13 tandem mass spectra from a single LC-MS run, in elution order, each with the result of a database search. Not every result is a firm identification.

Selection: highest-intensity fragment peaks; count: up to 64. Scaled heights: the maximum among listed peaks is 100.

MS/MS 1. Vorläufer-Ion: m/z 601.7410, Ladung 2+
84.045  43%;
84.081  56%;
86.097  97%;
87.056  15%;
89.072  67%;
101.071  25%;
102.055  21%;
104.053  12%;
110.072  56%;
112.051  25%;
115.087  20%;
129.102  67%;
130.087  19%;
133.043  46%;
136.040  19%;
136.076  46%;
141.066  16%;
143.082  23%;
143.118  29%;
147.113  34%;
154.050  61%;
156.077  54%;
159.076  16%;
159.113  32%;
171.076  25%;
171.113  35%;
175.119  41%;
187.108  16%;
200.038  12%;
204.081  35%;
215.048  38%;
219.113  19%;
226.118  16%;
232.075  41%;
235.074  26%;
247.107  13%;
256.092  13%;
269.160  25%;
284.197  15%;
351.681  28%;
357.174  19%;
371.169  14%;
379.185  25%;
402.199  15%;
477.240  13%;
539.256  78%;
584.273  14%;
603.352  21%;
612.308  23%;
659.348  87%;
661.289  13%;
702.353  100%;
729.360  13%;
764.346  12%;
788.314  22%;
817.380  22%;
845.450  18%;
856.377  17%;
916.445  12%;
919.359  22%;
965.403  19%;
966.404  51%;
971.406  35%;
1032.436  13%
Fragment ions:
  84.045 E-18 immonium
  86.097 L/I immonium
  87.056 N immonium
  102.055 E immonium
  110.072 H immonium
  133.043 C(cam) immonium
  156.077 y1
  204.081 a2
  232.075 b2
  269.160 y2
  612.308 y6
  856.377 y8
  971.406 y9
Top candidate: AC(cam)DDEGNTALH (likely, 80%)
Neutral mass: 1201.467 Da

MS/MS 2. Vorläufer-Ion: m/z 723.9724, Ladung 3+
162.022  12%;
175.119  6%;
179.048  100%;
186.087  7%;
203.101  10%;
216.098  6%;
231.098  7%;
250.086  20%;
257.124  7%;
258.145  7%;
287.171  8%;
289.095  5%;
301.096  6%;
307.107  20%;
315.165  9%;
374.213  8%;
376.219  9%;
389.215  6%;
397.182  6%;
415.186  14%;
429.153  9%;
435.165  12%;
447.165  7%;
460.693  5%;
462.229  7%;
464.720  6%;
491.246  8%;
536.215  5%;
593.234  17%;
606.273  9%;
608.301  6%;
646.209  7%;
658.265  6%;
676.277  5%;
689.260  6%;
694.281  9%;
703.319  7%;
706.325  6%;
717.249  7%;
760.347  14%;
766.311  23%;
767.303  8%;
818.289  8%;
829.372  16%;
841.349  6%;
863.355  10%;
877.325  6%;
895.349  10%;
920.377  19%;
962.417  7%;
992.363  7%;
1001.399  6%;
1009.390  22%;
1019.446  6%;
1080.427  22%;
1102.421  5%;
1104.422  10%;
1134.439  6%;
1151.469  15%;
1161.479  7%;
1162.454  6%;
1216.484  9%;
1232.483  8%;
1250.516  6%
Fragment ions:
  257.124 internal AAN
  258.145 y2-17
  287.171 a3
  315.165 b3
  376.219 y3
  460.693 b8(2+)
  491.246 y4
  606.273 y5
  760.347 b7
  766.311 y6
  895.349 y7
  920.377 b8
  992.363 y8-17
  1009.390 y8
  1019.446 b9
  1080.427 y9
  1134.439 y10-17
  1151.469 y10
Top candidate: KADGTTE(cam)C(cam)VAANEC(cam)DDTQK (unlikely, 35%); alternatively (cam)-KADGTTEC(cam)VAANEC(cam)DDTQK (unlikely, 25%); alternatively KAD(cam)GTTEC(cam)VAANEC(cam)DDTQK (unlikely, 10%)
Neutral mass: 2168.895 Da

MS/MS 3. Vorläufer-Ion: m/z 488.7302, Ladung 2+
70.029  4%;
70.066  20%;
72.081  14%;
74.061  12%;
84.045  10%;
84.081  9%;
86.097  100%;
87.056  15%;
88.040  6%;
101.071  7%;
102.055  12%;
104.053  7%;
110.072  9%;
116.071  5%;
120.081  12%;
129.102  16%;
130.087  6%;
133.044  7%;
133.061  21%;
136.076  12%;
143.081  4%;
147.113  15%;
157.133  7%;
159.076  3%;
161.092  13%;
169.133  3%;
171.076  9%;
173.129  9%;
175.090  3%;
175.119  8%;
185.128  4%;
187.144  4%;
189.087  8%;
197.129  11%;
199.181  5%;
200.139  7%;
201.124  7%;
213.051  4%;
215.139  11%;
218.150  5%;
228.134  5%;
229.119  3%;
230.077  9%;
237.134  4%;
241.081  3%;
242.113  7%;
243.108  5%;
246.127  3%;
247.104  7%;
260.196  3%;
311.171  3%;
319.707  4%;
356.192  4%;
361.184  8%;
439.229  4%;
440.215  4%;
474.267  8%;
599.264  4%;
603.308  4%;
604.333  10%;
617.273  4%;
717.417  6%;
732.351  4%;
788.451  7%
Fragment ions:
  74.061 T immonium
  84.045 Q-17 immonium
  86.097 L/I immonium
  87.056 N immonium
  101.071 a1
  133.044 C(cam) immonium
  133.061 y1
  230.077 y2-17
  243.108 b2
  247.104 y2
  356.192 b3
  439.229 b4-18
  440.215 b4-17
  599.264 b5-18
  617.273 b5
Top candidate: QNLTC(cam)INN (likely, 70%)
Neutral mass: 975.446 Da

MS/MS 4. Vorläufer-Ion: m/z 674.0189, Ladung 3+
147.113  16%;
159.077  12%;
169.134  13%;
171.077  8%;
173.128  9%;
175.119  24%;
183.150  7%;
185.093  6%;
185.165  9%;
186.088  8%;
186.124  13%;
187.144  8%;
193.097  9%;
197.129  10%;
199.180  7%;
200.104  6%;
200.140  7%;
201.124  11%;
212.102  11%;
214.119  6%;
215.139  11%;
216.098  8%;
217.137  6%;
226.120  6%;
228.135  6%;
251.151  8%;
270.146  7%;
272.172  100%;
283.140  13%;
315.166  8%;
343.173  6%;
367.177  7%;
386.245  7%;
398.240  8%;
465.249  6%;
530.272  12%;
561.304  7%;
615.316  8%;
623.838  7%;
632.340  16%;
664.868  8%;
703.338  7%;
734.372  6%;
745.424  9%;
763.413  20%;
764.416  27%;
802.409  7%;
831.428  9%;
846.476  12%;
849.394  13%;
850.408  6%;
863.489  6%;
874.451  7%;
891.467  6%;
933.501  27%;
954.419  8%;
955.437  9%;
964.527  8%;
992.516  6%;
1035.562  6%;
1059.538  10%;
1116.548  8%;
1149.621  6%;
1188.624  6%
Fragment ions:
  175.119 y1
  272.172 y2
  615.316 y5
  703.338 b7
  831.428 b8
  874.451 b16(2+)
  891.467 y7
  992.516 y8
Top candidate: KSDATAEKPVTYIIDDPR via the M+1 peak (probable, 90%)
Backbone bonds with an ion: 7 of 17 | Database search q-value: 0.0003 | Neutral mass: 2019.035 Da (M+1 peak) | Residues whose order the peaks leave open: K1-E7, P9-V10, Y12-I13, I14-D16

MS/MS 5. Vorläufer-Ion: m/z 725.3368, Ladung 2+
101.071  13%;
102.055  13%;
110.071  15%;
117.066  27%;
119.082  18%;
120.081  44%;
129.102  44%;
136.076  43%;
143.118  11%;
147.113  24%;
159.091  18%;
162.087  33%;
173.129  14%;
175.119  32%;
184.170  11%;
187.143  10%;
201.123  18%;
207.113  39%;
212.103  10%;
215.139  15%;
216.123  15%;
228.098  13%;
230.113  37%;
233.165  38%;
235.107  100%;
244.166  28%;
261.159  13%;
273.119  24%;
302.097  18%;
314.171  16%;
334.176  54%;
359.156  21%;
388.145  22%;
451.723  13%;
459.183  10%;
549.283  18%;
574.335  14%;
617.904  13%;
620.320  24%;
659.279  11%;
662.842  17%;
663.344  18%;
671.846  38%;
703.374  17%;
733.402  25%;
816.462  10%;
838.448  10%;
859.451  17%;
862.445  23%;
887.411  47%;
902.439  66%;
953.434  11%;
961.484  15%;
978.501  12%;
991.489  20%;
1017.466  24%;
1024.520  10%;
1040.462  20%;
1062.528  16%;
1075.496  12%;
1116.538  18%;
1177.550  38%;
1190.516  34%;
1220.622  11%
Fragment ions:
  101.071 Q immonium
  102.055 E immonium
  117.066 a1
  175.119 y1
  273.119 b2
  388.145 b3
  459.183 b4
  549.283 y4
  620.320 y5
  733.402 y6
  862.445 y7
  991.489 y8
  1062.528 y9
  1177.550 y10
Top candidate: (cam)-SQDAEEIATIC(cam)R (likely, 70%)
Neutral mass: 1448.659 Da

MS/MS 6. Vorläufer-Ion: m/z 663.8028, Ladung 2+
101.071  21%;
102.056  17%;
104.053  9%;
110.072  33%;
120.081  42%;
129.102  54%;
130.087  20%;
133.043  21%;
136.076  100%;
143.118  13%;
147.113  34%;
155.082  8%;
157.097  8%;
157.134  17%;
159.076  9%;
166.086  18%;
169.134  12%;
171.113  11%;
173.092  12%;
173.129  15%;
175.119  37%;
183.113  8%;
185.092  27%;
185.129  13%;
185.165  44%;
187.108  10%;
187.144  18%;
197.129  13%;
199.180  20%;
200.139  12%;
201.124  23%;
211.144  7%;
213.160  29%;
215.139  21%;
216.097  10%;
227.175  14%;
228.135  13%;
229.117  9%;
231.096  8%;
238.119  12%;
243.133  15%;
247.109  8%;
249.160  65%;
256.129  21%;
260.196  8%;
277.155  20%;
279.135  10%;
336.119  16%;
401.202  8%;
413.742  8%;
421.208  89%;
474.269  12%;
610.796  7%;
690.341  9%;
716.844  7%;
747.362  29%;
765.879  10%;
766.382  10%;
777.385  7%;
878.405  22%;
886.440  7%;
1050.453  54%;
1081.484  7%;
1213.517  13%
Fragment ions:
  104.053 M immonium
  136.076 Y immonium
  175.119 y1
  249.160 a2
  277.155 b2
  336.119 internal YGD
  474.269 y3
  690.341 y5
  747.362 y6
  878.405 y7
  1050.453 y9
  1213.517 y10
Top candidate: IYGDMGTDIE(cam)R (likely, 70%)
Neutral mass: 1325.591 Da

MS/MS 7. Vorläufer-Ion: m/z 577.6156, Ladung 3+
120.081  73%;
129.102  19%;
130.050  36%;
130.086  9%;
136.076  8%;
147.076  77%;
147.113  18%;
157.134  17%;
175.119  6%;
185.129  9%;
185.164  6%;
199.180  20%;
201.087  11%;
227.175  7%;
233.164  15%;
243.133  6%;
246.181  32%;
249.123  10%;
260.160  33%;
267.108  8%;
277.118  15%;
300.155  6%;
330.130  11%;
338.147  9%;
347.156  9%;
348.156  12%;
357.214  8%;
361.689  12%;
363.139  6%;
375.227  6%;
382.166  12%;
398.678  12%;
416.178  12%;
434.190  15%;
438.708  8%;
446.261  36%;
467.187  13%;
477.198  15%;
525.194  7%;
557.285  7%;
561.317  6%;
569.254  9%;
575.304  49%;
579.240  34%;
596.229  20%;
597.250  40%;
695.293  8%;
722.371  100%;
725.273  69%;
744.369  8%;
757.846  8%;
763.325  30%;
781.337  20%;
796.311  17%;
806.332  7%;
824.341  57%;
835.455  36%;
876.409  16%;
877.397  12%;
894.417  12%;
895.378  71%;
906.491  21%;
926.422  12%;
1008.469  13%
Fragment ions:
  120.081 F immonium
  129.102 y1-18
  130.086 y1-17
  147.113 y1
  157.134 internal AL-28
  185.129 internal AL
  201.087 b2
  246.181 y2
  249.123 internal FE-28
  267.108 internal EH
  277.118 internal FE
  300.155 internal EVA
  330.130 internal EAE
  338.147 b3
  348.156 internal FEA
  357.214 y3-18
  361.689 y6(2+)
  363.139 b6(2+)
  375.227 y3
  446.261 y4
  467.187 b4
  477.198 internal FEAE
  525.194 internal EHEE
  575.304 y5
  596.229 b5
  722.371 y6
  725.273 b6
  806.332 b7-18
  824.341 b7
  835.455 y7
  895.378 b8
  906.491 y8
  1008.469 b9
Top candidate: AEHEEEVALFEAEVK via the M+1 peak (confident, 99%)
Backbone bonds with an ion: 13 of 14 | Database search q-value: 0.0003 | Neutral mass: 1729.825 Da (M+1 peak) | Residues whose order the peaks leave open: A1-E2

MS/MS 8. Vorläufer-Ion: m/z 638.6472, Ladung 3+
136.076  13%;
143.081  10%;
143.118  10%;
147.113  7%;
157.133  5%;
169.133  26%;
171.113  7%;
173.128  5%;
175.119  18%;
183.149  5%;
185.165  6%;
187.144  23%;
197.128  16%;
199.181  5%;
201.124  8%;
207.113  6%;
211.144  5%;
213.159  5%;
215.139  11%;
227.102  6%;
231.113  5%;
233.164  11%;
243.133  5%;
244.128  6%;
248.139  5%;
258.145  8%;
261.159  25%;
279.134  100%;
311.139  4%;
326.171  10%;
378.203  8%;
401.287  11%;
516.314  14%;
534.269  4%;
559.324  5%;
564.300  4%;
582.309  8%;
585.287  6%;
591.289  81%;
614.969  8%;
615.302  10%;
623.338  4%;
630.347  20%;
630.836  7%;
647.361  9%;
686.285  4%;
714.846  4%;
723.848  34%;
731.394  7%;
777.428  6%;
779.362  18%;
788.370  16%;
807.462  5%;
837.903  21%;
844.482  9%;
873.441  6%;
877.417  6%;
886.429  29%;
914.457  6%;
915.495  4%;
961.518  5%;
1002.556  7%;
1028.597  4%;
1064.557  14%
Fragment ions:
  143.081 b2
  175.119 y1
  401.287 y3
  516.314 y4
  591.289 y12-17(2+)
  614.969 y18(3+)
  615.302 y18(3+) iso1
  779.362 y15-18(2+)
  788.370 y15(2+)
  837.903 y16(2+)
  877.417 y17-18(2+)
  886.429 y17(2+)
  914.457 y8
Top candidate: AAPVEPLAAAAPADDDLLR plus a calcium ion in place of two protons (+37.947 Da), site not determined (possible, 40%)
Neutral mass: 1912.920 Da

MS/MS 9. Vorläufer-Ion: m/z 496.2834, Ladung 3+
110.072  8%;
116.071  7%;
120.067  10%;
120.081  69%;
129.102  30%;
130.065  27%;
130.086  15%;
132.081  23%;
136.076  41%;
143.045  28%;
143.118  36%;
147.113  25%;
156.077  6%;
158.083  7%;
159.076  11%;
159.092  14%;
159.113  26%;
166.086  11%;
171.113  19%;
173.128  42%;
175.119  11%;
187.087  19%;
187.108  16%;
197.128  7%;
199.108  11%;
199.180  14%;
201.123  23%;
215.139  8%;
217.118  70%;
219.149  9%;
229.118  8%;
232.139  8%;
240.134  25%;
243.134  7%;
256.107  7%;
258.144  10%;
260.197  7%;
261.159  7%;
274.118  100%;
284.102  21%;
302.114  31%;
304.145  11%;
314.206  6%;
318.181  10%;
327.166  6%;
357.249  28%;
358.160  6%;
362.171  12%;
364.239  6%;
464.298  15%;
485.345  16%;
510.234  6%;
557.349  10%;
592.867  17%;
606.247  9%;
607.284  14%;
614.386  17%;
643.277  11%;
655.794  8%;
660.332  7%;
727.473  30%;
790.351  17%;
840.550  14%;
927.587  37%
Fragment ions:
  129.102 y1-18
  130.086 y1-17
  147.113 y1
  159.092 W immonium
  240.134 internal ASV-18
  258.144 internal ASV
  260.197 y2
  274.118 a2
  284.102 b2-18
  302.114 b2
  314.206 internal SLL
  357.249 y3
  364.239 y6(2+)
  464.298 y8(2+)
  485.345 y4
  557.349 y10(2+)
  592.867 y11(2+)
  614.386 y5
  727.473 y6
  840.550 y7
  927.587 y8
Top candidate: DWASVSLLEKPLK via the M+1 peak (confident, 99%)
Backbone bonds with an ion: 10 of 12 | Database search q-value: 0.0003 | Neutral mass: 1485.828 Da (M+1 peak) | Residues whose order the peaks leave open: D1-W2, S4-V5

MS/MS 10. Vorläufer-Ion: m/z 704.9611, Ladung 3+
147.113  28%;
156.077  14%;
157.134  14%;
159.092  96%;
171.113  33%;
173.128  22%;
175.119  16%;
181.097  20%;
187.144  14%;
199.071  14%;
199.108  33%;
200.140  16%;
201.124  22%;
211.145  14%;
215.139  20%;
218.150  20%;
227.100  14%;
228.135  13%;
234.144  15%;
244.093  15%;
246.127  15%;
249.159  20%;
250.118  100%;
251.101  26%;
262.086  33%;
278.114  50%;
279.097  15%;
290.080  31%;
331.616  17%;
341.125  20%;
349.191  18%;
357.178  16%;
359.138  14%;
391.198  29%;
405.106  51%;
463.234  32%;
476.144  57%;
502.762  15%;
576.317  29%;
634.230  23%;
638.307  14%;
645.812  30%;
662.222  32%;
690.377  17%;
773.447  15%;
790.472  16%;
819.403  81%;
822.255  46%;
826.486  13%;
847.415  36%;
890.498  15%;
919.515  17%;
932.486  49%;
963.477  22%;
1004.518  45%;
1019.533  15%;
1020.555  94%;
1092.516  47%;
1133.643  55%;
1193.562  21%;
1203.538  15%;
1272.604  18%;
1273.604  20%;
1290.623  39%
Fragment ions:
  147.113 y1
  159.092 W immonium
  171.113 internal PT-28
  181.097 internal PT-18
  199.108 internal PT
  200.140 y2-18
  201.124 y2-17
  218.150 y2
  228.135 internal IN
  244.093 internal NE
  262.086 a2
  290.080 b2
  341.125 internal C(cam)PT-18
  349.191 y3
  357.178 internal INE
  359.138 internal C(cam)PT
  405.106 b3
  463.234 y4
  476.144 b4
  576.317 y5
  634.230 a5
  645.812 y11(2+)
  662.222 b5
  819.403 y7
  822.255 b6
  932.486 y8
  1092.516 y9
  1193.562 y10
  1272.604 y11-18
  1273.604 y11-18 iso1
  1290.623 y11
Top candidate: C(cam)EDAWC(cam)PTC(cam)INELNMAK via the M+1 peak (confident, 99%)
Backbone bonds with an ion: 14 of 16 | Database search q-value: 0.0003 | Neutral mass: 2111.861 Da (M+1 peak) | Residues whose order the peaks leave open: C1-E2, N11-E12

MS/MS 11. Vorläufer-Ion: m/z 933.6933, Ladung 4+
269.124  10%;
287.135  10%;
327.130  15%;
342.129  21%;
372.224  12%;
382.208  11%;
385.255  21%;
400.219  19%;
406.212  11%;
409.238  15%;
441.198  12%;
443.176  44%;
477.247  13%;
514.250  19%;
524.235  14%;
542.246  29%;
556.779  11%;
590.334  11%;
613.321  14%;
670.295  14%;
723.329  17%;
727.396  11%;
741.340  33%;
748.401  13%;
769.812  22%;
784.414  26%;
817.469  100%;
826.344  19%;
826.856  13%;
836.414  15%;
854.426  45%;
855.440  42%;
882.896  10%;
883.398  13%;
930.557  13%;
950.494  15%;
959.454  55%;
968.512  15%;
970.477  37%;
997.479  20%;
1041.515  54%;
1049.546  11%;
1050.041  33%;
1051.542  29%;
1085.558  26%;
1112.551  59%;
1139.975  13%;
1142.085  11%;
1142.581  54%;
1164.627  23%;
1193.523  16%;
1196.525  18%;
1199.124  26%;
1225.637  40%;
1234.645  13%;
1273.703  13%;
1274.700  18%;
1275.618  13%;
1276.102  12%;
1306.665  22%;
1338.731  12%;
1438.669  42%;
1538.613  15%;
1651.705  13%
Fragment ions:
  327.130 internal PDN
  342.129 internal PED
  406.212 y3
  441.198 internal PEDV
  443.176 b4
  477.247 y4
  514.250 a5
  524.235 b5-18
  542.246 b5
  556.779 y11(2+)
  590.334 y5
  613.321 y12(2+)
  723.329 b8-18
  727.396 y6
  741.340 b8
  784.414 y7
  836.414 b9-18
  854.426 b9
  959.454 y28(3+)
  970.477 y9
  1041.515 y10
  1112.551 y11
  1139.975 b23(2+)
  1196.525 b24(2+)
  1225.637 y12
  1275.618 y25(2+)
  1338.731 y13
  1438.669 y28(2+)
Top candidate: TPEDVGAAIPDNPSC(cam)GDHEGSTALILAADAGHLAC(cam)VK via the M+2 peak (confident, 99%)
Backbone bonds with an ion: 16 of 36 | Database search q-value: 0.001 | Neutral mass: 3730.744 Da (M+2 peak) | Residues whose order the peaks leave open: T1-D4, G6-A8, P10-N12, P13-A23, D29-A30, C35-K37

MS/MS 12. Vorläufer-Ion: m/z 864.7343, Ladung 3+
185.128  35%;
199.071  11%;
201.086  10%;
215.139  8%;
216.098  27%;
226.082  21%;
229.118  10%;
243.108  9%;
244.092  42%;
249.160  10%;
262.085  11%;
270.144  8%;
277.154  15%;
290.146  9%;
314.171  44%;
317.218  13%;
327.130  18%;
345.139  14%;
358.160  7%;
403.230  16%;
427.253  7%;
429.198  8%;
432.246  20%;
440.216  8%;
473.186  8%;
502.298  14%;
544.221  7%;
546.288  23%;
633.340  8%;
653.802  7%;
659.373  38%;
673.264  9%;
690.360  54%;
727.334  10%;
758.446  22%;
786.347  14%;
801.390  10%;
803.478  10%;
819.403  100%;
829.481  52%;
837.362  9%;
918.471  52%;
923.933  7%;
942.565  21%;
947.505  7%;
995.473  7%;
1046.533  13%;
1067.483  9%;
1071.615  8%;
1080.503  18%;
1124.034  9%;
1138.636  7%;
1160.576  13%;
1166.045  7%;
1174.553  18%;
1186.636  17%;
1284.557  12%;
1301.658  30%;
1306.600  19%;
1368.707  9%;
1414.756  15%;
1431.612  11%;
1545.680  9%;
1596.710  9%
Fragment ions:
  215.139 internal TL
  216.098 a2
  226.082 b2-18
  229.118 internal LD
  243.108 internal NQ
  244.092 b2
  290.146 y2
  327.130 b3-18
  345.139 b3
  403.230 y3
  440.216 b4-18
  502.298 y4
  633.340 y5
  690.360 y6
  727.334 b7-18
  801.390 y7-18
  819.403 y7
  837.362 b14(2+)
  918.471 y8
  923.933 y15(2+)
  995.473 b9
  1046.533 y9
  1067.483 y18(2+)
  1124.034 y19(2+)
  1160.576 y10
  1166.045 y20-17(2+)
  1174.553 y20(2+)
  1284.557 b11
  1431.612 b12
  1545.680 b13
  1596.710 y13
Top candidate: NETLDATHLC(cam)EFNQVEGMVIDR via the M+1 peak (confident, 99%)
Backbone bonds with an ion: 15 of 21 | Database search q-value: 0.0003 | Neutral mass: 2591.181 Da (M+1 peak) | Residues whose order the peaks leave open: N1-E2, D5-T7, H8-L9, C10-E11, D21-R22

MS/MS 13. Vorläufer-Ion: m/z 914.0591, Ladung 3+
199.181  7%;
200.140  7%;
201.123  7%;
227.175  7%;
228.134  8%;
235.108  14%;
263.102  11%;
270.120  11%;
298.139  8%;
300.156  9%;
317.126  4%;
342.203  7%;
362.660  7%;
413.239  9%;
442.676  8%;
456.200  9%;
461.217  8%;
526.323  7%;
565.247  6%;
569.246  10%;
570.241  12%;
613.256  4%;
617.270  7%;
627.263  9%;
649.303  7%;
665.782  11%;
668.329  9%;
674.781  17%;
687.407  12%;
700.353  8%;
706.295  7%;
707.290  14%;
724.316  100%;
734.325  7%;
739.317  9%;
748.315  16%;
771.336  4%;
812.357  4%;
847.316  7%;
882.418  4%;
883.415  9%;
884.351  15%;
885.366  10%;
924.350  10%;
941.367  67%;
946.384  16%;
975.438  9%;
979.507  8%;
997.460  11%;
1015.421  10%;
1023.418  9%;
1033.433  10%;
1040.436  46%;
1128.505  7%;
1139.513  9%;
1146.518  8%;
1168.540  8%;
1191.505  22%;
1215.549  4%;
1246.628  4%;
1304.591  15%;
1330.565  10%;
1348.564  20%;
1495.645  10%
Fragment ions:
  882.418 y7
  883.415 y7 iso1
  997.460 y8
Top candidate: NPSAGPSATSC(cam)FAC(cam)YGLDGTLFC(cam)ER via the M+2 peak (possible, 55%)
Neutral mass: 2739.155 Da (M+2 peak)

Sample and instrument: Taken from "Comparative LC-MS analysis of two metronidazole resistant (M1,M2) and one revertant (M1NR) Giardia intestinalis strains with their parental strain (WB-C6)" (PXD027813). Sample from Giardia lamblia ATCC 50803. Conditions of this sample: material: trophozoite cells; medium: TYI-S-33; strain: WB-C6; genotype: parental, metronidazole sensitive. Digestion of the proteins employed trypsin. Run on Q Exactive Plus, fragmented with HCD.